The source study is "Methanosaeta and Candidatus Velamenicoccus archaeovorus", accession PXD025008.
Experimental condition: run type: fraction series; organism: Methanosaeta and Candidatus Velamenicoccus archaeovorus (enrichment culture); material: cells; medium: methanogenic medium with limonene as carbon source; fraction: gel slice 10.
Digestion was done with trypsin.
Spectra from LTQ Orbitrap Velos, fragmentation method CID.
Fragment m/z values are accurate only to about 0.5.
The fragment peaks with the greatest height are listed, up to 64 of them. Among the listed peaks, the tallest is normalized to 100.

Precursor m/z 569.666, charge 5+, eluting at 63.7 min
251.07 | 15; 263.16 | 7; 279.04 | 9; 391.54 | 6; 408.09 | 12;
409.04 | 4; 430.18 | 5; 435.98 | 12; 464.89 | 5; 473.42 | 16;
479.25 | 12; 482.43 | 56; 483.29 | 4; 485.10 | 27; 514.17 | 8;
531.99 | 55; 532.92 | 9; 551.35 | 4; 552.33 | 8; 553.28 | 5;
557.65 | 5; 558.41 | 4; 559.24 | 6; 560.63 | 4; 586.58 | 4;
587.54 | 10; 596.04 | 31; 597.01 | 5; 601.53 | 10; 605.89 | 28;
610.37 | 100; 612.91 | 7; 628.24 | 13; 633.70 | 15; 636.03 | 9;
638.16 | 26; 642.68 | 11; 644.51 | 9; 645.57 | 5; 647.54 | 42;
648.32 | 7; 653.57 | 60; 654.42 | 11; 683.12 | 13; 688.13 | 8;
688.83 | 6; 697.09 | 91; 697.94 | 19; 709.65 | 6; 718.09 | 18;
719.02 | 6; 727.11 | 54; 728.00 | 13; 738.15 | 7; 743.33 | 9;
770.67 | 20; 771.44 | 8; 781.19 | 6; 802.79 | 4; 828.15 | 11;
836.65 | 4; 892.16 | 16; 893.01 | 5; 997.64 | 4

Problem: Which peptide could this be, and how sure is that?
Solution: {"DYEPLYHPDYVFDQVEQADKTGSK": "99%"}

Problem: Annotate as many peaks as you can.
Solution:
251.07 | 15 a2; 263.16 | 7 unassigned; 279.04 | 9 b2; 391.54 | 6 unassigned; 408.09 | 12 b3;
409.04 | 4 b3+i; 430.18 | 5 unassigned; 435.98 | 12 y12^3; 464.89 | 5 unassigned; 473.42 | 16 unassigned;
479.25 | 12 unassigned; 482.43 | 56 y9^2; 483.29 | 4 unassigned; 485.10 | 27 y13^3; 514.17 | 8 unassigned;
531.99 | 55 y10^2; 532.92 | 9 unassigned; 551.35 | 4 unassigned; 552.33 | 8 unassigned; 553.28 | 5 unassigned;
557.65 | 5 unassigned; 558.41 | 4 unassigned; 559.24 | 6 unassigned; 560.63 | 4 unassigned; 586.58 | 4 unassigned;
587.54 | 10 unassigned; 596.04 | 31 y11^2; 597.01 | 5 unassigned; 601.53 | 10 unassigned; 605.89 | 28 unassigned;
610.37 | 100 unassigned; 612.91 | 7 unassigned; 628.24 | 13 unassigned; 633.70 | 15 unassigned; 636.03 | 9 unassigned;
638.16 | 26 unassigned; 642.68 | 11 unassigned; 644.51 | 9 y12-18^2; 645.57 | 5 unassigned; 647.54 | 42 b10^2;
648.32 | 7 unassigned; 653.57 | 60 y12^2; 654.42 | 11 unassigned; 683.12 | 13 unassigned; 688.13 | 8 unassigned;
688.83 | 6 unassigned; 697.09 | 91 b11^2; 697.94 | 19 unassigned; 709.65 | 6 unassigned; 718.09 | 18 unassigned;
719.02 | 6 unassigned; 727.11 | 54 y13^2; 728.00 | 13 unassigned; 738.15 | 7 unassigned; 743.33 | 9 y19^3;
770.67 | 20 b12^2; 771.44 | 8 unassigned; 781.19 | 6 unassigned; 802.79 | 4 unassigned; 828.15 | 11 b13^2;
836.65 | 4 unassigned; 892.16 | 16 b14^2; 893.01 | 5 unassigned; 997.64 | 4 unassigned

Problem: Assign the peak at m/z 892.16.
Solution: The signal at m/z 892.16 corresponds to b14^2, namely the first 14 residues (DYEPLYHPDYVFDQ), charge 2+.

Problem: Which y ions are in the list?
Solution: y9, y10, y11, y12, y13 and y19.

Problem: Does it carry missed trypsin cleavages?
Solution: missed=1; after K20.